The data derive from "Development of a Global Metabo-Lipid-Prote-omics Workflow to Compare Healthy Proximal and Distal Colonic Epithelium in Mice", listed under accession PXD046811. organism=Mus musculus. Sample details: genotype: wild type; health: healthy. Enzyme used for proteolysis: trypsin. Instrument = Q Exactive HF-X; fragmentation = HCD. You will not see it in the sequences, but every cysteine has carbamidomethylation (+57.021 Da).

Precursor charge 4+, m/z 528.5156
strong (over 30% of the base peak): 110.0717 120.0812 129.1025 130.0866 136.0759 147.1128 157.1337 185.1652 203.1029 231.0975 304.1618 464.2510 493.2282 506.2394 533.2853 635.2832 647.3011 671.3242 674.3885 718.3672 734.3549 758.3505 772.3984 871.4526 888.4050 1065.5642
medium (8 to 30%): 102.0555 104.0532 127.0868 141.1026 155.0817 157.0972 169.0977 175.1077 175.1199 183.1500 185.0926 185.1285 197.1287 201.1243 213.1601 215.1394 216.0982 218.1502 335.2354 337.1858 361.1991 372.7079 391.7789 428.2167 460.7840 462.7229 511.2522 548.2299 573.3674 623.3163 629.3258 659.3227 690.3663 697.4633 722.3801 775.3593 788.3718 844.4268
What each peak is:
* 147.1128 = y1
* 218.1502 = y2
* 573.3674 = y5
* 460.7840 = y8^2
* 231.0975 = b2
* 129.1025 = y1-H2O
* 130.0866 = y1-NH3
* 201.1243 = y2-NH3
* 203.1029 = a2
* 102.0555 = imm(E)
* 110.0717 = imm(H)
Peptide: TEEEDAKCVEPLHILEAK (90%)
Modified residues: only the fixed ones; Monoisotopic mass: 2110.0252 Da; Mass error: +3.8 ppm; Explained intensity: 21%; Bond coverage: 5 of 17; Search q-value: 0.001; Protein: Potassium channel tetramerisation domain containing 14 (Kctd14, A0A0U1RNG7); Position in protein: 213-230; Protein's organism: Mus musculus; Residues the ladder does not order: T1-E2, E3-E10, P11-H13, I14-E16